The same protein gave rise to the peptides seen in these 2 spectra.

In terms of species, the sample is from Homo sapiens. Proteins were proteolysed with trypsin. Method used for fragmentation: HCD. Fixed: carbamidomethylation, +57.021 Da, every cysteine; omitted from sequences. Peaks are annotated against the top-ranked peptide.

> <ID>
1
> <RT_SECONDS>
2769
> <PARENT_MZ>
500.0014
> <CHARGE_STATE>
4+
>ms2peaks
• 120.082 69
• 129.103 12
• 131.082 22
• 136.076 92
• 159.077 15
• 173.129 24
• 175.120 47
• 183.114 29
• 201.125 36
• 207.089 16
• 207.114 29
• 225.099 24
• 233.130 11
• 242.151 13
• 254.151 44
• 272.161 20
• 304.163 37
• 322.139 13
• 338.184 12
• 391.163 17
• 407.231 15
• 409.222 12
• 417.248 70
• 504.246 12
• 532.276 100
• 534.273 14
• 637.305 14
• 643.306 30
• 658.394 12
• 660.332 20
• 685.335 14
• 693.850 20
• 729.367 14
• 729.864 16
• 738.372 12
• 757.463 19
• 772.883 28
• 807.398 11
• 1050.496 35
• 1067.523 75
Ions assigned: 175.12 y1, 304.16 y2, 417.25 y3, 532.28 y4, 660.33 y5, 807.40 y6, 1067.52 y8, 738.37 y12^2, 201.13 b2, 272.16 b3, 643.31 y5-NH3, 1050.50 y8-NH3, 637.31 y10-H2O^2, 693.85 y11-H2O^2, 729.37 y12-H2O^2, 729.86 y12-NH3^2, 772.88 y13-H2O^2, 183.11 b2-H2O, 254.15 b3-H2O, 504.25 b5-H2O, 173.13 a2, 131.08 int SA-CO, 159.08 int SA, 207.09 int SH-H2O, 225.10 int SH, 322.14 int SAY, 338.18 int LSH, 391.16 int FQD, 409.22 int ALSH, 120.08 F immonium, 136.08 Y immonium
Interpretation: ISAYSALSHPYFQDLER
ID confidence: 0.99

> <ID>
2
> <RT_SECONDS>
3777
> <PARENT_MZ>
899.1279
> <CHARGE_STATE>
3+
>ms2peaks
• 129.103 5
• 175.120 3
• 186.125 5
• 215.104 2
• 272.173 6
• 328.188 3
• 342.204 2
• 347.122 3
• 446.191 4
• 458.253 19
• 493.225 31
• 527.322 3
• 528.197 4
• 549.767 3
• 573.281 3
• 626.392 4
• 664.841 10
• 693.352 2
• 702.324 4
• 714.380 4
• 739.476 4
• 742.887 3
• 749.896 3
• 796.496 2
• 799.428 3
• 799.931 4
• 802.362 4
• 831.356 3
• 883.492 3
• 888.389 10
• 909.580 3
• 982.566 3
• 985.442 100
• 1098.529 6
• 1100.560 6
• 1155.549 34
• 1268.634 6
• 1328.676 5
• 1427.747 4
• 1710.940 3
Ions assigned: 175.12 y1, 272.17 y2, 458.25 y3, 573.28 y4, 702.32 y5, 888.39 y7, 985.44 y8, 493.23 y8^2, 1098.53 y9, 549.77 y9^2, 1155.55 y10, 1268.63 y11, 347.12 b4, 446.19 b5, 802.36 b8, 1100.56 b11, 1328.68 b13, 664.84 b13^2, 1427.75 b14, 714.38 b14^2, 799.43 b16^2, 1710.94 b17, 186.13 int GK, 215.10 int DV, 328.19 int LDV, 342.20 int ILD, 528.20 int PGEED, 799.93 b16^2 iso1
Interpretation: GSSDVDQLGKILDVIGLPGEEDWPR
ID confidence: 0.99

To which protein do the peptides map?
Cyclin-dependent kinase 6 (CDK6, Q00534).

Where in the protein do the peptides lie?
GSSDVDQLGKILDVIGLPGEEDWPR (221-245), ISAYSALSHPYFQDLER (289-305).

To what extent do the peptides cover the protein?
That is 42 of 326 residues, so 13%.